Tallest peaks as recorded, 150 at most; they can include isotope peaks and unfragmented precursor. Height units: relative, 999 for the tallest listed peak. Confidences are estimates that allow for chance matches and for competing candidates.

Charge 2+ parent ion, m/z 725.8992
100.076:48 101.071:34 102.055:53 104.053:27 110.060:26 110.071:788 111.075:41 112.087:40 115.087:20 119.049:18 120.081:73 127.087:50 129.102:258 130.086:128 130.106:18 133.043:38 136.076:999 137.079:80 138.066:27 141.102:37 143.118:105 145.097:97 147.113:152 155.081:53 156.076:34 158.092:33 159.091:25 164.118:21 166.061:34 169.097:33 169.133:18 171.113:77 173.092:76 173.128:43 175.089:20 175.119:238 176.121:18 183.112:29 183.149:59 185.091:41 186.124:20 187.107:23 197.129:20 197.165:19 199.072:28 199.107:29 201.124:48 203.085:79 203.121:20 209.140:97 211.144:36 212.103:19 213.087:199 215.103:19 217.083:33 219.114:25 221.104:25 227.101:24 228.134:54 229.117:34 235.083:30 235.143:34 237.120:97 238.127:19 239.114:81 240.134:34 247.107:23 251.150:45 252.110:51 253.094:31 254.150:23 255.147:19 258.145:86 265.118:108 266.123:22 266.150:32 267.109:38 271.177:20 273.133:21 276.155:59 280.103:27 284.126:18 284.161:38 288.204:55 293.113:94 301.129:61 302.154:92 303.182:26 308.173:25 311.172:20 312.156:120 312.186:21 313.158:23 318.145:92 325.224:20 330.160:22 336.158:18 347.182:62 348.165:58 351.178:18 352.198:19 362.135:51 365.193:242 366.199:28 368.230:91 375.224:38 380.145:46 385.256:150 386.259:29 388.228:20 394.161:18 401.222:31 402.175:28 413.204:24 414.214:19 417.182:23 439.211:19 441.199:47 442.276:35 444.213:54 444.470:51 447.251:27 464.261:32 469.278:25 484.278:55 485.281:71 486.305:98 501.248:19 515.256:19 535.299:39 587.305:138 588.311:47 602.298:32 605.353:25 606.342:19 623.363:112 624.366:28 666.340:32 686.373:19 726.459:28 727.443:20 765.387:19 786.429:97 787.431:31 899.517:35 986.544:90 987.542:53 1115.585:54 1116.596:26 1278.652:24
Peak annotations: 102.055 = imm(E) | 104.053 = imm(M) | 110.071 = imm(H) | 111.075 = imm(H) M+1 | 129.102 = y1-18 | 130.086 = y1-17 | 130.106 = y1-18 M+1 | 147.113 = y1 | 228.134 = b2 | 258.145 = y2-18 | 276.155 = y2 | 302.154 = int VAM | 308.173 = int HVA | 312.156 = int VPD | 313.158 = int VPD M+1 | 347.182 = b3-18 | 348.165 = b3-17 | 351.178 = int NHV | 365.193 = b3 | 366.199 = b3 M+1 | 375.224 = y3 | 401.222 = int VAMV | 439.211 = int HVAM | 441.199 = int PDVE | 464.261 = b4 | 535.299 = b5 | 587.305 = y5 | 588.311 = y5 M+1 | 666.340 = b6 | 686.373 = y6
Likeliest peptide: LNHVAMVVPDVEK
P(correct): 99%
Modifications: none
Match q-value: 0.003
Protein: Methylmalonyl-CoA epimerase, mitochondrial (CSKR_109248, A0A8T1M9W9)
Position in protein: 26-38
Organism: Clonorchis sinensis
Peptide ends: one end was not made by the enzyme

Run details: Organisms in this study: Rattus norvegicus and Clonorchis sinensis. Conditions of this sample: time: adult stage. The sample was digested using trypsin. Which instrument? LTQ Orbitrap Elite.